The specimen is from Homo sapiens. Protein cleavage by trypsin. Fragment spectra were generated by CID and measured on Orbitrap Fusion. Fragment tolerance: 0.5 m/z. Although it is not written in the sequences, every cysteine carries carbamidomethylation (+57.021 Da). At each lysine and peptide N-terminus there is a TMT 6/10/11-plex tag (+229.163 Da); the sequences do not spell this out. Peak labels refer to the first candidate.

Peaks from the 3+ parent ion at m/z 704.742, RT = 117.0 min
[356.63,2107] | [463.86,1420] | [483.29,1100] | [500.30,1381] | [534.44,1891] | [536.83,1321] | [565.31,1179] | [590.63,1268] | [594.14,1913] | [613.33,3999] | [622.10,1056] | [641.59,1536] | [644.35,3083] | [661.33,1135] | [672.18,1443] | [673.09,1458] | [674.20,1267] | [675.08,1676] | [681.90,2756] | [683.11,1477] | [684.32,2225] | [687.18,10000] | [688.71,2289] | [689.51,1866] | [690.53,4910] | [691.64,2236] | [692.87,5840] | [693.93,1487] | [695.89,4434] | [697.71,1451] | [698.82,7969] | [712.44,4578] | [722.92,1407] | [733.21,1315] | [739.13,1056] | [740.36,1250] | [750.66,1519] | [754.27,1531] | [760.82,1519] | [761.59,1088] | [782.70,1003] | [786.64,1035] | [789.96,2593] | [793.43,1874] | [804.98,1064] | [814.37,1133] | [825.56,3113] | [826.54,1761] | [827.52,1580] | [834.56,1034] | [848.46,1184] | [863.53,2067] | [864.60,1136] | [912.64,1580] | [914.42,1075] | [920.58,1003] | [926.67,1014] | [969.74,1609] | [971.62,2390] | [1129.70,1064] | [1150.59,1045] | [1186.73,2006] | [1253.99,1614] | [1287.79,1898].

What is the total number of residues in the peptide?
19 residues in total.

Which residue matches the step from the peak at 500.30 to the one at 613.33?
For a gap of 113.03, the match is leucine or isoleucine (L/I), with residue mass 113.08.

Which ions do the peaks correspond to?
534.44 is y4; 690.53 is y6 +GV; 827.52 is y7 +H; 971.62 is y9 +GS; 536.83 is y10++ +T; 1129.70 is y11 +G; 565.31 is y11++; 1186.73 is y12 +G; 594.14 is y12++; 1287.79 is y13 +T; 644.35 is y13++; 750.66 is y15++ +VL; 500.30 is b3 +AAQ; 613.33 is b4 +L; 825.56 is b6 +VL; 926.67 is b7 +T; 789.96 is b15++; 863.53 is b16++ +F; 969.74 is b18++ +LV; 698.82 is parent-H2O+++; 691.64 is y6 isotope; 826.54 is b6 isotope

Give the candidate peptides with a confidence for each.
{"AAQLVLTGGTGSHGVFLVR": "firm"}

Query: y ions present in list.
y4, y6, y7, y9, y10, y11, y12, y13 and y15.

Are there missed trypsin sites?
Count: 0.